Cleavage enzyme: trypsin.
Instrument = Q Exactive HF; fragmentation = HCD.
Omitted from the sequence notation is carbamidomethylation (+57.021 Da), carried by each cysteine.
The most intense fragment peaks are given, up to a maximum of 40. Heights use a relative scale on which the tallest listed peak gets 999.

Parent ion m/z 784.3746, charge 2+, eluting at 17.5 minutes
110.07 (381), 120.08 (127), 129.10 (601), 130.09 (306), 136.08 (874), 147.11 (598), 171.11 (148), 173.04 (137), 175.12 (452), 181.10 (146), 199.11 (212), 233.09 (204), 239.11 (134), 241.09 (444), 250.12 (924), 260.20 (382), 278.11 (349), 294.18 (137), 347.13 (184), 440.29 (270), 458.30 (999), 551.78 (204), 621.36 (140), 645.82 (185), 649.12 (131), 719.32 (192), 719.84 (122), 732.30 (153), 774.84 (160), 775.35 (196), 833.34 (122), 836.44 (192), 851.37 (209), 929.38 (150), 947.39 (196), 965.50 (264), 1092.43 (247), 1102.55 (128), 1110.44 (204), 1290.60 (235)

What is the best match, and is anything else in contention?
NYSTHENTYPTLK
ID confidence: 0.99

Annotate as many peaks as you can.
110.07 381 immonium H
120.08 127 ?
129.10 601 y1-H2O
130.09 306 y1-NH3
136.08 874 immonium Y
147.11 598 y1
171.11 148 int(PT-CO)
173.04 137 ?
175.12 452 ?
181.10 146 int(PT-H2O)
199.11 212 int(PT)
233.09 204 ?
239.11 134 int(TH)
241.09 444 ?
250.12 924 a2
260.20 382 y2
278.11 349 b2
294.18 137 ?
347.13 184 b3-H2O
440.29 270 y4-H2O
458.30 999 y4
551.78 204 y9++
621.36 140 y5
645.82 185 y11++
649.12 131 ?
719.32 192 ?
719.84 122 ?
732.30 153 b6
774.84 160 ?
775.35 196 ?
833.34 122 ?
836.44 192 y7
851.37 209 ?
929.38 150 b8-H2O
947.39 196 b8
965.50 264 y8
1092.43 247 b9-H2O
1102.55 128 y9
1110.44 204 b9
1290.60 235 ?